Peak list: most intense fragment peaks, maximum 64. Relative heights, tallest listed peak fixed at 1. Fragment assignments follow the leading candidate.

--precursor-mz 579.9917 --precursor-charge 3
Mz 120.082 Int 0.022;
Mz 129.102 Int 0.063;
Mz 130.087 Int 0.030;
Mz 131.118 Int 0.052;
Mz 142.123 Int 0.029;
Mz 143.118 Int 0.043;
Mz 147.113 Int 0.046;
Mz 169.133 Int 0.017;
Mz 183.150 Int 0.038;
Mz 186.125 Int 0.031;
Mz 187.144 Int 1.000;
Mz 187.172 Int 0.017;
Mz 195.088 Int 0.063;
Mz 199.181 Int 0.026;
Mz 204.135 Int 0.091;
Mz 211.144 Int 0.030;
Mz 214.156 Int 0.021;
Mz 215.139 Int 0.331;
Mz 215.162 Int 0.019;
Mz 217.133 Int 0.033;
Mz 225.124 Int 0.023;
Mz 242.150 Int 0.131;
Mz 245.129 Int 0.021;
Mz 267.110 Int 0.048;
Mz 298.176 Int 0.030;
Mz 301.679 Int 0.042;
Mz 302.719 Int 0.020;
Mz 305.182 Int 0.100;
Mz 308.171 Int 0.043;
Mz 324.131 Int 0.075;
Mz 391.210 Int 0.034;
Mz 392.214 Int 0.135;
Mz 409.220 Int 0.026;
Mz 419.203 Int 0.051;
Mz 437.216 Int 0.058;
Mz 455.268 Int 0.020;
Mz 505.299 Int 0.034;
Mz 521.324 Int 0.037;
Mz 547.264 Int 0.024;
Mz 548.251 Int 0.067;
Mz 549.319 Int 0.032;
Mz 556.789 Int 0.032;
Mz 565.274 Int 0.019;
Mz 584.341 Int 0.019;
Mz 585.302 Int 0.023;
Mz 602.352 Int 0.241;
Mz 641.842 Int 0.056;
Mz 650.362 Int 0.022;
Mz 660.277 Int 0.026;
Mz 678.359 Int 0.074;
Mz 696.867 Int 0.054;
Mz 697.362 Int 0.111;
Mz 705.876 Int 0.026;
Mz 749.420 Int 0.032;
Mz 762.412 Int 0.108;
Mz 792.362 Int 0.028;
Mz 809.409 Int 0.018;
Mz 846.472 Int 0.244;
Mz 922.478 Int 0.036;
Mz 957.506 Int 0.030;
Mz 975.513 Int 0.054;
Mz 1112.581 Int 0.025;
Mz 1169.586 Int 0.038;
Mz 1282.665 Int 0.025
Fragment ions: 120.082 imm(F), 129.102 y1-H2O, 130.087 y1-NH3, 147.113 y1, 183.150 internal PL-CO, 186.125 y2-H2O, 187.144 a2, 195.088 internal GH, 204.135 y2, 211.144 internal PL, 214.156 internal IQ-CO, 215.139 b2, 217.133 internal PF-CO, 242.150 internal IQ, 245.129 internal PF, 267.110 internal HE, 298.176 internal PLS, 301.679 y6^2, 305.182 y3, 308.171 internal LGH, 324.131 internal GHE, 392.214 y4, 437.216 internal LGHE, 455.268 internal PFPL, 505.299 y5, 556.789 y10^2, 584.341 y6-H2O, 585.302 y11^2, 602.352 y6, 641.842 y12^2, 696.867 y13-H2O^2, 697.362 y13-NH3^2, 705.876 y13^2, 749.420 y7, 762.412 y14^2, 846.472 y8, 957.506 y9-H2O, 975.513 y9, 1112.581 y10, 1169.586 y11, 1282.665 y12
Match: TLIQLGHEPFPLSTGK
Assignment confidence: 0.99
Elemental formula: C80H128N20O23; Theoretical neutral mass: 1736.9461 Da; Mass error: +4.1 ppm; Bond coverage: 14 of 15; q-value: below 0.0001; Protein match: Mitochondrial carrier (mtch-1, H2KYJ5); Protein positions: 42-57; Neutral mass: 1736.953 Da; Stretches of unproven order: T1-L2

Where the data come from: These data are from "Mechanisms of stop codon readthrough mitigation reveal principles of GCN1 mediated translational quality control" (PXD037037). Organisms in this study: Caenorhabditis elegans and Homo sapiens. For digestion, trypsin was used. Fragment spectra were generated by HCD and measured on Q Exactive HF.